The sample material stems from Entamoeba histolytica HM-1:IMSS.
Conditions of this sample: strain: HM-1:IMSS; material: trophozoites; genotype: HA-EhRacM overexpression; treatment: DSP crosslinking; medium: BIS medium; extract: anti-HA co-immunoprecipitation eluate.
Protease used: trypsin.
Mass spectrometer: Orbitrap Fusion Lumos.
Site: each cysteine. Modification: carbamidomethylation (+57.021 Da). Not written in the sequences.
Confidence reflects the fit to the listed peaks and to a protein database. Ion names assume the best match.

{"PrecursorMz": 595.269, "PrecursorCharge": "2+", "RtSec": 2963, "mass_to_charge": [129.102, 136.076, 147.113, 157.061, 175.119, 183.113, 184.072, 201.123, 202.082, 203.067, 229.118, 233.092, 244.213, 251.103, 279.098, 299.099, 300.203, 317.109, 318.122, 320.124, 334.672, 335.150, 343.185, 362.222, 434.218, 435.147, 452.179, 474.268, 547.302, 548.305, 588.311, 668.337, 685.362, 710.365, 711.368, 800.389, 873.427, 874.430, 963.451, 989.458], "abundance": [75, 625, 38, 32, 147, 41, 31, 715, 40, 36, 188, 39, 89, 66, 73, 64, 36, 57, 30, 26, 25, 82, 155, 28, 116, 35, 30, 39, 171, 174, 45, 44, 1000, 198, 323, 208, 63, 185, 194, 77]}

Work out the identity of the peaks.
y1 = 175.119, y2 = 335.150, y3 = 434.218, y4 = 547.302, y5 = 710.365, y6 = 873.427, b3 = 202.082, b4 = 317.109, y2-NH3 = 318.122, b3-H2O = 184.072, b4-H2O = 299.099, Y immonium = 136.076

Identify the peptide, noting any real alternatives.
GGSDYYLVCR
Confidence: 99%
Other possibilities: none in contention